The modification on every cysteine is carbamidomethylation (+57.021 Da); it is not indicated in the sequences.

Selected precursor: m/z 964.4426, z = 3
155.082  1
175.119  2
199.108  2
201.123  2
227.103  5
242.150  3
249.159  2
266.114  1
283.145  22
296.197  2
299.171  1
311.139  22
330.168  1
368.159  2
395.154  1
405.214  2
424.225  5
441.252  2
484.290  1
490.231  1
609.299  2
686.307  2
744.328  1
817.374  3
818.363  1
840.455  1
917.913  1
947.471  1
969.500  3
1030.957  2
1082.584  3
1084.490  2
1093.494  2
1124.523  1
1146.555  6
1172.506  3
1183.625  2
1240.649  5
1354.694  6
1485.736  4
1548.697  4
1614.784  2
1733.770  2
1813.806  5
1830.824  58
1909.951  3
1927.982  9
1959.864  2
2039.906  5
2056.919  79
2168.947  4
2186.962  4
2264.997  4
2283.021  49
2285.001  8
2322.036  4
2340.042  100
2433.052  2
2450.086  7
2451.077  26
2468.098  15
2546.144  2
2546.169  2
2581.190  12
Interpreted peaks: y1 +R (175.119); y9 (1146.555); y13 (1548.697); y15 +GQ (1733.770); y16 +P (1830.824); y17 +E (1959.864); y18 +P (2056.919); y19^2+ +E (1093.494); y20 +P (2283.021); y21 +G (2340.042); y22 +Q (2468.098); y23 +L (2581.190); b2 +FY (311.139); b3 +L (424.225); b5 +QG (609.299); y16-NH3 (1813.806); y18-NH3 (2039.906); y19-NH3 (2168.947); y19-H2O^2+ (1084.490); y20-H2O (2264.997); y21-H2O (2322.036); y22-H2O (2450.086); y22-NH3 (2451.077); b7-NH3 (818.363); a2 (283.145); internal GP (155.082); internal PE-CO (199.108); internal PE (227.103); internal LQ (242.150); internal LQG (299.171); internal YLQ (405.214)
Likeliest peptide: FYLQGPEPEPGQGTEDRFVMYMGSR (confidence 0.99)
Modified residues: none
Precursor error: +0.2 ppm
Explained intensity: 85%
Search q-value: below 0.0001
Precursor neutral mass: 2890.306 Da
Residues the ladder does not order: F1-Y2, G11-Q12, G13-D16, R17-S24
Looks chimeric with: ISIEMNGTLEDQLSHLK (2+, m/z 964.49): b2 (201.123); y4 (484.290); y7 (840.455); y8 (969.500); y9 (1082.584); y10 (1183.625); y11 (1240.649); y12 (1354.694); y13 (1485.736); y14 (1614.784)

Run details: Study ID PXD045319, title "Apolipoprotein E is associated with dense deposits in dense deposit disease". The sample was taken from Homo sapiens. The sample: material: laser-microdissected glomeruli (FFPE kidney biopsy); clinical group: C3 glomerulonephritis. Proteolysis: trypsin.